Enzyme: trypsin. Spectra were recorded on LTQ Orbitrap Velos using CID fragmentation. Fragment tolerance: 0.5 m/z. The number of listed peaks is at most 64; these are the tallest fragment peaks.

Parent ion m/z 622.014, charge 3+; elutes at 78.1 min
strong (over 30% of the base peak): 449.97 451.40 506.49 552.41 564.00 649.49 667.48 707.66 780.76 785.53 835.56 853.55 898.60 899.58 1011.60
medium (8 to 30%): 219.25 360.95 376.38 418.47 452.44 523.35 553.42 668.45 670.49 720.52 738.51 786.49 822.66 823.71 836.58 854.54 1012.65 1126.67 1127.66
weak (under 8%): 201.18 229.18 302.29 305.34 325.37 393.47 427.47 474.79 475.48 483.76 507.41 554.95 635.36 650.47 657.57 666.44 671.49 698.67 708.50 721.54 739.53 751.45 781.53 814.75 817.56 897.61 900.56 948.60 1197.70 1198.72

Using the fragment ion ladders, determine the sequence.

The precursor at m/z 622.014 with charge 3+ has a neutral mass of 1863.020 Da.

The y-ion series, read from the C-terminus, with a start of 19.018 (water plus a proton):
y1 451.40: +432.38 = K(+304.21)
y2 552.41: +101.01 = T
y3 667.48: +115.07 = D
y4 738.51: +71.03 = A
y5 853.55: +115.04 = D
Difference between MH+ and the last y ion: 1010.48 = a gap of unknown composition

Series: b; read from: N-terminus; start: a proton (1.007):
b1 376.38: +375.37 = A with the terminal +304.21
b2 523.35: +146.97 = F
b3 670.49: +147.14 = F
b4 785.53: +115.04 = D
b5 898.60: +113.07 = L/I
b6 1011.60: +113.00 = L/I
b7 1126.67: +115.07 = D
b8 1197.70: +71.03 = A
What remains between the final b ion and the whole peptide (MH+, less water)? 648.32 = a gap of unknown composition

The peptide comes out as [iTRAQ8plex]-AFFDLIDADTK[iTRAQ8plex], calculated mass 1863.024 Da. Caveat: nothing in these steps tells L from I.

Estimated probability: 99%
Peak identities: b5 at 898.60, b10^2 at 707.66, y1 at 451.40, b6^2 at 506.49, y3 at 667.48, y2 at 552.41, y5 at 853.55, b4 at 785.53, b7^2 at 564.00, b5^2 at 449.97, b5 M+1 at 899.58, b6 at 1011.60, y3-H2O at 649.49, y4 at 738.51, b1 at 376.38, b2 at 523.35, y4-H2O at 720.52, b6 M+1 at 1012.65, y5 M+1 at 854.54, b7 at 1126.67, y3 M+1 at 668.45, b4 M+1 at 786.49, y5-H2O^2 at 418.47, b3 at 670.49, y1 M+1 at 452.44, b7 M+1 at 1127.66, y2 M+1 at 553.42, b8 at 1197.70, b8 M+1 at 1198.72, y6^2 at 483.76, y6-H2O at 948.60, y5^2 at 427.47, y4 M+1 at 739.53, b7-H2O^2 at 554.95